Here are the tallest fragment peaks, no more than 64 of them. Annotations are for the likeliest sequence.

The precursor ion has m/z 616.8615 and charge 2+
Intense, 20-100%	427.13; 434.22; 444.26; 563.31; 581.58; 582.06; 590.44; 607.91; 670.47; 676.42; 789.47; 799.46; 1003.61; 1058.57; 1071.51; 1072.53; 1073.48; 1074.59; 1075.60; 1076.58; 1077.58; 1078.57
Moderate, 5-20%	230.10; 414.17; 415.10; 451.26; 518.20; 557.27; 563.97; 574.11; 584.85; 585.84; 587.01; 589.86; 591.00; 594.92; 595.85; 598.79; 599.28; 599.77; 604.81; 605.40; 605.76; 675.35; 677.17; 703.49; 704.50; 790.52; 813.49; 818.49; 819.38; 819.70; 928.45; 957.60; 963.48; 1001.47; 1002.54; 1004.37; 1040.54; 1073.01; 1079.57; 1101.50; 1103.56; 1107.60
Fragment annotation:
- 444.26: y4
- 557.27: y5 +L
- 670.47: y6 +L
- 799.46: y7 +E
- 434.22: b1 +(tmtpro)-E
- 563.31: b2 +E
- 676.42: b3 +L
- 789.47: b4 +L
- 957.60: b6 +PA
- 1058.57: b7 +T
- 1040.54: b7-18
- 607.91: precursor-18(2+)
- 790.52: b4 13C
Shortlist:
* (tmtpro)-EELLPATR, probability 0.99
Molecular formula: C48[13C]7H94N12[15N]2O17
Intensity explained: 34%
Cleavages seen: 6 of 7
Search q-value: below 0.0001
Observed mass: 1231.708 Da
Order not fixed by the main ion series: P5-A6

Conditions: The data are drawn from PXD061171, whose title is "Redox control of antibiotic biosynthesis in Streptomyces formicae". The sample material stems from Streptomyces formicae. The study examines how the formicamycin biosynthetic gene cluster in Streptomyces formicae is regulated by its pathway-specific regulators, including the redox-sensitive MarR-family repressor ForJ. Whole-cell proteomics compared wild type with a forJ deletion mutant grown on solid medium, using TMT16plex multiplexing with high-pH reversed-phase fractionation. Experimental condition: material: whole-cell biomass; medium: SFM agar; time: 5 days growth. The digestion used trypsin. The instrument was Orbitrap Eclipse, and the fragmentation method was CID. The fragment scans are low resolution (about ±0.5 m/z).